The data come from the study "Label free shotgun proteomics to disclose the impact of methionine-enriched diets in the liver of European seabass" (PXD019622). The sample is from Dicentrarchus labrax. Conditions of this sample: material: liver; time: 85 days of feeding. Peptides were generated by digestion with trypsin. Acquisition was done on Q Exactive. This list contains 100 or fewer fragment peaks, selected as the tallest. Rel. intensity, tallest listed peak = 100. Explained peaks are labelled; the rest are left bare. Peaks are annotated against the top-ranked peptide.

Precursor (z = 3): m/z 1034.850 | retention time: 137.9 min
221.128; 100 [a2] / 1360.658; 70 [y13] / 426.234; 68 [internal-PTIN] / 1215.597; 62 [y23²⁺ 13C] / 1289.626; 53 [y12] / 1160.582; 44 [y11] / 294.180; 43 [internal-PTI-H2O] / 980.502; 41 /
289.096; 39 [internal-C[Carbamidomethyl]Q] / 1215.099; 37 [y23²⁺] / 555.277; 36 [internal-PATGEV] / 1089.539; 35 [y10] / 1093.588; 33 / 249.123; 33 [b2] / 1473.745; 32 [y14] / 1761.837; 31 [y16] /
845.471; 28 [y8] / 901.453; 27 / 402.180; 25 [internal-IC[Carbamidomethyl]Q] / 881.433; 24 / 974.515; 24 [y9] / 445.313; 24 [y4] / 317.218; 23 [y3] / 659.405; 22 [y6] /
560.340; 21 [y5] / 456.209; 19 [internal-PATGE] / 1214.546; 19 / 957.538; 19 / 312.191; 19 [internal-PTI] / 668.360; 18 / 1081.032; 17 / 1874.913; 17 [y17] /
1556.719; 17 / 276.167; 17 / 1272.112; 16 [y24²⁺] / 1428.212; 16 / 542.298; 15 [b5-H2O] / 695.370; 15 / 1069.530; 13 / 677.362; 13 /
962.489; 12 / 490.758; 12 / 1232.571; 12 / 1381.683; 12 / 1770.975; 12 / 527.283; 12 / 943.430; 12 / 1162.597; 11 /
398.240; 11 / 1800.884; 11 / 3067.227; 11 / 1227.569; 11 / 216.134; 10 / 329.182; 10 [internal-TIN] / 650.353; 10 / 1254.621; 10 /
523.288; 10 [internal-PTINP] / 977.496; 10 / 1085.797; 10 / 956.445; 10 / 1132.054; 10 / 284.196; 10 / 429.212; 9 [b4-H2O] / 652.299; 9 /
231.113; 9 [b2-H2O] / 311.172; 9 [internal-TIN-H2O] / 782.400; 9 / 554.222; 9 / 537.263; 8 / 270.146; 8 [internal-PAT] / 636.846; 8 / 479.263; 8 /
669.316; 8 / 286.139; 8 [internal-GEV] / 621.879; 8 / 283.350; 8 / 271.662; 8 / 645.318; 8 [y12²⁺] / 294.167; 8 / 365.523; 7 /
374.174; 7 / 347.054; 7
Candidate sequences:
#1 TFPTINPATGEVIC[Carbamidomethyl]QIAEADEADVDKAVK | 99%
Elemental formula: C134H216N34O48S
Explained intensity: 62%
Bond coverage: 16 of 28
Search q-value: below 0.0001
From protein: aldehyde dehydrogenase (NAD(+)) (LOC127367446, A0A8C4I7D7)
Position in protein: 90-118
Organism: Dicentrarchus labrax
Observed mass: 3101.528 Da